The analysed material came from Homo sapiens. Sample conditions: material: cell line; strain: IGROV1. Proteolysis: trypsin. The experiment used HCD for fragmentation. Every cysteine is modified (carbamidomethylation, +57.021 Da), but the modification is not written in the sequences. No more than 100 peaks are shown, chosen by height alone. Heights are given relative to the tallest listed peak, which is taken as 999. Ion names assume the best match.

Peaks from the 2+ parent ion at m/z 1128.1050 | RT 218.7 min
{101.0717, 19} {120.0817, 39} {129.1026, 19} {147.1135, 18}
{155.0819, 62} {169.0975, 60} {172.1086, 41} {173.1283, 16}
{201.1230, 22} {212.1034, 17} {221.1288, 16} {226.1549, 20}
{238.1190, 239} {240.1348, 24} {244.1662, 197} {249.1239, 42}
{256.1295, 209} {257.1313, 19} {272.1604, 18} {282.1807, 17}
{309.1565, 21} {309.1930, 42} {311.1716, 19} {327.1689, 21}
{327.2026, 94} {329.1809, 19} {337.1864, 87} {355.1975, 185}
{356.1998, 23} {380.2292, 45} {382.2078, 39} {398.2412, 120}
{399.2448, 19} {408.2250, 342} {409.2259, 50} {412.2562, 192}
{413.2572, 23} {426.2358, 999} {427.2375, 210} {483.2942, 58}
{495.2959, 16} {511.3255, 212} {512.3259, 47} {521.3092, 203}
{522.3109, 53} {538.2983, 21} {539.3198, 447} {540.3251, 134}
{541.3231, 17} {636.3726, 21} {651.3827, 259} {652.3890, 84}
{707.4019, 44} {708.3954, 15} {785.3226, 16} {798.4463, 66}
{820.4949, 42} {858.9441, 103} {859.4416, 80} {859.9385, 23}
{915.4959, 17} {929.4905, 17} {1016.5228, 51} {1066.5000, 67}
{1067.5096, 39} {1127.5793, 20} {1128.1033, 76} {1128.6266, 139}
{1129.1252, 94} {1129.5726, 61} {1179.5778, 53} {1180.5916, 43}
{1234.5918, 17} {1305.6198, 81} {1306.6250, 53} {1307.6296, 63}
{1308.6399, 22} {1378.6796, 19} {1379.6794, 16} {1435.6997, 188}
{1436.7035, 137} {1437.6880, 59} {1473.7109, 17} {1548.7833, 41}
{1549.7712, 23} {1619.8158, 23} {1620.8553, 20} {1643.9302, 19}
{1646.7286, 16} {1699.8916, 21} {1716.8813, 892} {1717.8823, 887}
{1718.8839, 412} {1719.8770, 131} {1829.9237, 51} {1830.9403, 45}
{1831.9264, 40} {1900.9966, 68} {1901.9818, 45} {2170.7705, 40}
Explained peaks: {"147.1135": "y1", "244.1662": "y2", "412.2562": "y4", "483.2942": "y5", "651.3827": "y7", "798.4463": "y8", "929.4905": "y9", "1016.5228": "y10", "1179.5778": "y11", "1307.6296": "y12", "1378.6796": "y13", "1435.6997": "y14", "1548.7833": "y15", "1619.8158": "y16", "1716.8813": "y17", "858.9441": "y17(2+)", "915.4959": "y18(2+)", "1900.9966": "y19", "155.0819": "b2", "256.1295": "b3", "355.1975": "b4", "426.2358": "b5", "539.3198": "b6", "636.3726": "b7", "707.4019": "b8", "820.4949": "b9", "129.1026": "y1-H2O", "226.1549": "y2-H2O", "238.1190": "b3-H2O", "337.1864": "b4-H2O", "408.2250": "b5-H2O", "521.3092": "b6-H2O", "327.2026": "a4", "398.2412": "a5", "511.3255": "a6", "1128.1033": "p(2+)", "169.0975": "internal-PA", "173.1283": "internal-TV-CO", "201.1230": "internal-TV", "240.1348": "internal-PAA", "272.1604": "internal-TVA", "282.1807": "internal-AIP", "311.1716": "internal-AAPA", "329.1809": "internal-GTVA", "538.2983": "internal-PAIGAQ", "101.0717": "Imm-Q", "120.0817": "Imm-F", "257.1313": "b3 iso1", "356.1998": "b4 iso1", "399.2448": "a5 iso1", "409.2259": "b5-H2O iso1", "413.2572": "y4 iso1", "427.2375": "b5 iso1", "512.3259": "a6 iso1", "522.3109": "b6-H2O iso1", "540.3251": "b6 iso1", "652.3890": "y7 iso1", "859.4416": "y17(2+) iso1", "859.9385": "y17(2+) iso2", "1180.5916": "y11 iso1", "1308.6399": "y12 iso1", "1379.6794": "y13 iso1", "1436.7035": "y14 iso1", "1717.8823": "y17 iso1", "1718.8839": "y17 iso2", "1719.8770": "y17 iso3"}
Assignment: PGTVAIPAIGAQYSMFPAAPAPK
Confidence in the match: almost certain
Calculated monoisotopic mass: 2254.1820 Da
From protein: RNA-binding protein 47 (RBM47, A0AV96)
Location: 441-463